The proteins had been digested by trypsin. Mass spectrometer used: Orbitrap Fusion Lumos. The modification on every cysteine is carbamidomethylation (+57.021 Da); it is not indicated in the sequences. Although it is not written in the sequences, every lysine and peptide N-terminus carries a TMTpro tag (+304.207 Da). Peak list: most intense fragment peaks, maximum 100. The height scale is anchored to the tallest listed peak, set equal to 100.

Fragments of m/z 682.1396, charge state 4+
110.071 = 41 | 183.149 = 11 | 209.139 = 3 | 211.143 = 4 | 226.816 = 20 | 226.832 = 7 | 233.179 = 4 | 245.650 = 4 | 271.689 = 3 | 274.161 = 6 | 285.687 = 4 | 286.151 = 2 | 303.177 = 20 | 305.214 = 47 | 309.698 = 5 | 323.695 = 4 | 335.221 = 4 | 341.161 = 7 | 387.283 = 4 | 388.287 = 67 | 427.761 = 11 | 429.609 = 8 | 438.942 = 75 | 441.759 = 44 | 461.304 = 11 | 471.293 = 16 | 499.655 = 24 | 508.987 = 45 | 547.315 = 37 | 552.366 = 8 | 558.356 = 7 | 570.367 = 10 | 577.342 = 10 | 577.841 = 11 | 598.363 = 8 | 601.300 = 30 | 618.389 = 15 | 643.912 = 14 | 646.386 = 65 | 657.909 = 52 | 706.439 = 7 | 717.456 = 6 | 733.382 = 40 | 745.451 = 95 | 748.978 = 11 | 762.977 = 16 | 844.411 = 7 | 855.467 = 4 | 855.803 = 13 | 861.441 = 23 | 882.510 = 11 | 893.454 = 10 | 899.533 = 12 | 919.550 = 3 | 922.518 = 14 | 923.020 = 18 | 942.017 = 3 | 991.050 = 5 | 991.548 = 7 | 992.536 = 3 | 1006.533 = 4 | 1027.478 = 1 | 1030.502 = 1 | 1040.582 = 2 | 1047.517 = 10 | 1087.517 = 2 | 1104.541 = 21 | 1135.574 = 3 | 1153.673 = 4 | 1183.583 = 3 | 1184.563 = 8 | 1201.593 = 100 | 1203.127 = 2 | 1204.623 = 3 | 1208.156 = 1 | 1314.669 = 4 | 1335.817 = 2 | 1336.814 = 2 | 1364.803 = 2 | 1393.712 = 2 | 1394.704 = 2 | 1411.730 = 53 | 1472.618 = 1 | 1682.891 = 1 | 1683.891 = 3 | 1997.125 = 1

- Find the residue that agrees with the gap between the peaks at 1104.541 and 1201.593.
  Delta = 97.052; match: proline (P) (residue mass 97.053).

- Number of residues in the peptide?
  Number of residues: 19.

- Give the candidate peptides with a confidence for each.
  {"GQGVVHKPIPGWQSTLEQR": "confident"}

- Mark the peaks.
  303.177,y2
733.382,y6
861.441,y7
1047.517,y8
1104.541,y9
1201.593,y10
601.300,y10²⁺
1314.669,y11
1411.730,y12
922.518,y13²⁺
991.050,y14²⁺
547.315,b3
646.386,b4
745.451,b5
882.510,b6
441.759,b6²⁺
657.909,b7²⁺
438.942,b7³⁺
706.439,b8²⁺
471.293,b8³⁺
762.977,b9²⁺
508.987,b9³⁺
286.151,y2-NH3
844.411,y7-NH3
1030.502,y8-NH3
1087.517,y9-NH3
1183.583,y10-H2O
1184.563,y10-NH3
1393.712,y12-H2O
1394.704,y12-NH3
618.389,a4
717.456,a5
183.149,internal-PI-CO
211.143,internal-PI
341.161,internal-PGW
570.367,internal-HK
110.071,immonium H
305.214,whole tag
923.020,y13²⁺ iso1
991.548,y14²⁺ iso1

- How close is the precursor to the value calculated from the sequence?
  Compared with the calculated m/z (682.1403), the error amounts to -1.0 ppm.

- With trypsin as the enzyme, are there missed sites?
  There are none.